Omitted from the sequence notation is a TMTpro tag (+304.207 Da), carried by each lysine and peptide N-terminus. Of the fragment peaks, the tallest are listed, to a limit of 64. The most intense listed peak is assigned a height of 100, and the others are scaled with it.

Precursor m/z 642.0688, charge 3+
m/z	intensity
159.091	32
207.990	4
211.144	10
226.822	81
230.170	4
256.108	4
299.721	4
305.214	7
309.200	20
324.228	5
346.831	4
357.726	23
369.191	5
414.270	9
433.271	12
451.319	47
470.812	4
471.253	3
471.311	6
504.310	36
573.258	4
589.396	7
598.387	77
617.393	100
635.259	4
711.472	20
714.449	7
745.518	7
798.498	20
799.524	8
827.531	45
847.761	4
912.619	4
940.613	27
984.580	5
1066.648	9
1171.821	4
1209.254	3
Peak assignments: y1 (451.319), y2 (598.387), y3 (711.472), y4 (798.498), y5 (984.580), b1 (433.271), b2 (504.310), b3 (617.393), b4 (714.449), b5 (827.531), b6 (940.613), a3 (589.396), a6 (912.619), internal LP (211.144), internal LPL (324.228), imm. W (159.091), cleaved tag (305.214)
Proposed sequence: QALPLLWSLFK (0.99)
Modified residues: only the fixed ones | Calculated mass: 1923.1843 Da | Matched intensity: 68% | Cleavages seen: 10 of 10 | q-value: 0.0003 | Organism: Bdellovibrio bacteriovorus | Measured neutral mass: 1923.185 Da | Residues the ladder does not order: none

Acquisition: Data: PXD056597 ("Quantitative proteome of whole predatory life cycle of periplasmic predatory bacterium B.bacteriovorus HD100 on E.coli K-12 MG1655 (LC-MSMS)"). The sample was obtained from Bdellovibrio bacteriovorus HD100. The sample: strain: HD100 and K-12 MG1655; material: cell pellet; genotype: wild type; medium: Ca/HEPES buffer. Protein digestion was performed with trypsin. Acquired on Orbitrap Fusion Lumos.